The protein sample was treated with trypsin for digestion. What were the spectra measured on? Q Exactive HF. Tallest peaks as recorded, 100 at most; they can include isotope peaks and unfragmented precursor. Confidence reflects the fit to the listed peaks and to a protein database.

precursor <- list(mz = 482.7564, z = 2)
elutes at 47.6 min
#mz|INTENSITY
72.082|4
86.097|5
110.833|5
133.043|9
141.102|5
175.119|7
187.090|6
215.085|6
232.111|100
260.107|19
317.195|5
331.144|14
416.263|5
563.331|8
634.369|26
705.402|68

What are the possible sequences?
C(+57.02)VAAFVAAR
How sure: 0.99

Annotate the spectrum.
232.11 a2, 705.40 y7, 634.37 y6, 260.11 b2, 331.14 b3, 133.04 a1, 563.33 y5, 175.12 y1, 416.26 y4, 317.20 y3, 72.08 imm(V)

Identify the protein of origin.
2-amino-3-ketobutyrate coenzyme A ligase (kbl, A0AAD3X5W5, Microbacterium maritypicum), residues 380 to 388; number of other genes with the same peptide: 2.